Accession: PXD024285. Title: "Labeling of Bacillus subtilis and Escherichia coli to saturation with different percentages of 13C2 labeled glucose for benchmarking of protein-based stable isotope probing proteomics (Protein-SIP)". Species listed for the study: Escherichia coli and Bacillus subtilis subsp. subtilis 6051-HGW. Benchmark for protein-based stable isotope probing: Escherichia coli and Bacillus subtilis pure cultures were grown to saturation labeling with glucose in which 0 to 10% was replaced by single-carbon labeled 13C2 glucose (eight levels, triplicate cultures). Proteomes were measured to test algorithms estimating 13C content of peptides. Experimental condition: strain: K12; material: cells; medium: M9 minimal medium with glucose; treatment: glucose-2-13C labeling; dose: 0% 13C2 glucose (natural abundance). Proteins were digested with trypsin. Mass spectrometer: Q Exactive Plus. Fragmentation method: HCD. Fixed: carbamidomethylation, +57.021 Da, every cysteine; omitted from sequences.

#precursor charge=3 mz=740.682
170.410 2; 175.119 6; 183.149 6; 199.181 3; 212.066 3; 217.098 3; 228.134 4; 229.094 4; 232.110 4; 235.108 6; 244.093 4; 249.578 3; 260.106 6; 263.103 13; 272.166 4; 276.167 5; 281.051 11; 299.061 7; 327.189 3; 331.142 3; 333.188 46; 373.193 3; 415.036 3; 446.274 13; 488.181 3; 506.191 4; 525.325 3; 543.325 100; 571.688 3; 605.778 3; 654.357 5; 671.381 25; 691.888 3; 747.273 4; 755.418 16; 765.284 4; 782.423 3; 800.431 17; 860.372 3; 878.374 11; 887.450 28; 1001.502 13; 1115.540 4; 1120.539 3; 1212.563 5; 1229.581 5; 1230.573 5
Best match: FDGN(+0.98)ACVLLNNNSEQPIGTR
Confidence: 0.95
Mods: deamidation on N4
Formula: C92H146N28O34S
Theoretical neutral mass: 2219.0277 Da
Backbone bonds with an ion: 15 of 19
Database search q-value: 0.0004
Protein: Large ribosomal subunit protein uL14 (rplN, P0ADY5)
Position in protein: 79-98
Taxon: Escherichia coli
Interpreted peaks: 175.119: y1 +R, 276.167: y2 +T, 333.188: y3 +G, 446.274: y4 +I, 543.325: y5 +P, 272.166: y5(2+), 671.381: y6 +Q, 800.431: y7 +E, 887.450: y8 +S, 1001.502: y9 +N, 1115.540: y10 +N, 1229.581: y11 +N, 263.103: b2 +FD, 506.191: b5 +GN(+0.98)A, 765.284: b7 +CV, 878.374: b8 +L, 525.325: y5-18, 654.357: y6-17, 327.189: y6-18(2+), 782.423: y7-18, 1212.563: y11-17, 488.181: b5-18, 747.273: b7-18, 860.372: b8-18, 235.108: a2, 228.134: int. LN, 229.094: int. NN, 232.110: int. CV-28, 244.093: int. GN(+0.98)A, 260.106: int. CV, 331.142: int. ACV, 373.193: int. CVL, 1230.573: y11 isotope